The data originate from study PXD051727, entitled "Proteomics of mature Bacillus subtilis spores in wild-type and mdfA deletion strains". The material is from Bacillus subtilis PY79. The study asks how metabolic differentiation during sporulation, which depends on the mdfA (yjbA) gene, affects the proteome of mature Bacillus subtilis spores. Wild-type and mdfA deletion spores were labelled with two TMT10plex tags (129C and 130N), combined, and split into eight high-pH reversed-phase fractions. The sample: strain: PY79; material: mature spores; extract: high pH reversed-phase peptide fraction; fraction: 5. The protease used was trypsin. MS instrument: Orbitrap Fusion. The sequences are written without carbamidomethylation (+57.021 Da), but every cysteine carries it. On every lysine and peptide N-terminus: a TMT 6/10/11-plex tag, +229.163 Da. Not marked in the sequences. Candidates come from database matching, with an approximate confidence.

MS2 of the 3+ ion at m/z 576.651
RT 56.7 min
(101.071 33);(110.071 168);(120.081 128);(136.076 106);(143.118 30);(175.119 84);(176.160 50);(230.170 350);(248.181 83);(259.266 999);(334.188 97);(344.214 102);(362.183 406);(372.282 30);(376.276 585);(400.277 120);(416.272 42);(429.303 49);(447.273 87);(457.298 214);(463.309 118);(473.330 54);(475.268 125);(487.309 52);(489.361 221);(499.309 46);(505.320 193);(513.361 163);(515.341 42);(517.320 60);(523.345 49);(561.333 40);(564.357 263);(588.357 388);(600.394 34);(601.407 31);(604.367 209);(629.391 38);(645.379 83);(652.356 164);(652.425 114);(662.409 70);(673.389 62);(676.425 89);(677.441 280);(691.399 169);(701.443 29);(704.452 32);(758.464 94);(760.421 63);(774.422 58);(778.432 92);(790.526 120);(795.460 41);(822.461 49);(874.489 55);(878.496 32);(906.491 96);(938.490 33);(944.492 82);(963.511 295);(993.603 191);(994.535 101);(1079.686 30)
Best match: NLFSSQGIM[+15.9949]EK, probability 99%
Monoisotopic mass: 1726.9330 Da
Backbone bonds with an ion: 10 of 10
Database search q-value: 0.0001
Protein: Small ribosomal subunit protein bS16 (rpsP, P21474)
Species: Bacillus subtilis
Marked peaks:
(101.071 33) "imm Q";(110.071 168) "?";(120.081 128) "imm F";(136.076 106) "?";(143.118 30) "?";(175.119 84) "?";(176.160 50) "?";(230.170 350) "intact tag";(248.181 83) "?";(259.266 999) "?";(334.188 97) "?";(344.214 102) "b1";(362.183 406) "?";(372.282 30) "?";(376.276 585) "y1";(400.277 120) "?";(416.272 42) "?";(429.303 49) "a2";(447.273 87) "?";(457.298 214) "b2";(463.309 118) "?";(473.330 54) "?";(475.268 125) "?";(487.309 52) "y2-H2O";(489.361 221) "?";(499.309 46) "?";(505.320 193) "y2";(513.361 163) "?";(515.341 42) "?";(517.320 60) "?";(523.345 49) "?";(561.333 40) "?";(564.357 263) "?";(588.357 388) "y3-CH4SO";(600.394 34) "?";(601.407 31) "?";(604.367 209) "b3";(629.391 38) "?";(645.379 83) "?";(652.356 164) "y3";(652.425 114) "?";(662.409 70) "?";(673.389 62) "b4-H2O";(676.425 89) "?";(677.441 280) "?";(691.399 169) "b4";(701.443 29) "y4-CH4SO";(704.452 32) "?";(758.464 94) "y5-CH4SO";(760.421 63) "b5-H2O";(774.422 58) "?";(778.432 92) "b5";(790.526 120) "?";(795.460 41) "?";(822.461 49) "y5";(874.489 55) "?";(878.496 32) "a6";(906.491 96) "b6";(938.490 33) "?";(944.492 82) "?";(963.511 295) "b7";(993.603 191) "?";(994.535 101) "?";(1079.686 30) "?"